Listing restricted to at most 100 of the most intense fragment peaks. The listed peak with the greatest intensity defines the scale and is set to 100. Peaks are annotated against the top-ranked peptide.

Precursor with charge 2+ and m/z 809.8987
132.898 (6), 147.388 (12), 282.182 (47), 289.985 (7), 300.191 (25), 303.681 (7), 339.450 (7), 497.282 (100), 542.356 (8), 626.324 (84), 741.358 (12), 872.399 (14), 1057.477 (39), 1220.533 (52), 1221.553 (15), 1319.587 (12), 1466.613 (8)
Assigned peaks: y5 = 497.282 | y6 +E = 626.324 | y7 +N(deam) = 741.358 | y8 +M = 872.399 | y10 +GQ = 1057.477 | y11 +Y = 1220.533 | y12 +V = 1319.587 | b3 +VSL = 300.191 | b3-H2O = 282.182
Ranked matches:
#1 VSLVYGQMN(deam)EPPGAR (0.99)
Elemental formula: C70H111N19O23S
Theoretical neutral mass: 1617.7821 Da
Precursor mass error: +0.5 ppm
Intensity explained: 84%
Bonds covered: 7 of 14
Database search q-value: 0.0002
Residues whose order the peaks leave open: V1-L3, G6-Q7, P11-R15

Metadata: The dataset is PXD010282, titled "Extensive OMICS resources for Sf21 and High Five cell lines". Species in the dataset: Spodoptera frugiperda and Trichoplusia ni. Experimental condition: strain: High Five; material: cells; extract: tryptic peptides, high pH reversed-phase prefractionated; method: MaxQuant Andromeda peak list, HCD FTMS. Protein cleavage by trypsin. Processing: isotope clusters collapsed and converted to charge 1; other peaks left as measured.